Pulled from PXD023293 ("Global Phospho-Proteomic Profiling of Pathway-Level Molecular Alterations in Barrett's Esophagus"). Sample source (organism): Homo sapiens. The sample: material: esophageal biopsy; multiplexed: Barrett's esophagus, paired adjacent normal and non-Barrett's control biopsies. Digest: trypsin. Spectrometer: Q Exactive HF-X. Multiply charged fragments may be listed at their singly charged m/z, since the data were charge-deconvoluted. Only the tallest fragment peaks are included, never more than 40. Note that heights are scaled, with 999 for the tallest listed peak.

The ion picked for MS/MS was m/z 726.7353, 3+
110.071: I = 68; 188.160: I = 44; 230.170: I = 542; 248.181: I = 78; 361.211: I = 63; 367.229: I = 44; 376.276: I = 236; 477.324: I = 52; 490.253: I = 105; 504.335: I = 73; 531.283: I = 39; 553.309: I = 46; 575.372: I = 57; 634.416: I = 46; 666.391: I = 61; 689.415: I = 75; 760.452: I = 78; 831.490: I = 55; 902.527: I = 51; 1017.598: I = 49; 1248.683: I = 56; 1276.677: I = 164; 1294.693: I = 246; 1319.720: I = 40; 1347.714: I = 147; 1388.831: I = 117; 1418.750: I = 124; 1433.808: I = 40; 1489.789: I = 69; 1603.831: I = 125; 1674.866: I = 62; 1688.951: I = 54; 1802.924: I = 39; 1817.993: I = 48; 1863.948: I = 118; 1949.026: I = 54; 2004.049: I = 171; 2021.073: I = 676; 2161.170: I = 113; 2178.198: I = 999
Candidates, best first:
1. (tmt)-MEWNK(tmt)EAAANAQK(tmt) - 0.99
Chemical formula: C87[13C]12H159N22[15N]3O27S | Precursor error: -1.4 ppm | Matched intensity: 63% | Bond coverage: 10 of 12 | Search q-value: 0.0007 | Source protein: Cysteine-rich secretory protein 3 (CRISP3, P54108) | Organism: Homo sapiens
Fragment ions:
precursor 2178.198
whole tag 230.170
y1 376.276
b6 1276.677
b7 1347.714
b10 1603.831
b8 1418.750
y9 1388.831
b2 490.253
y5 760.452
y4 689.415
y2 504.335
b9 1489.789
b1 361.211
b11 1674.866
y3 575.372
a6 1248.683
y6 831.490
y11 1688.951
y7 902.527
y12 1817.993
a7 1319.720
b12 1802.924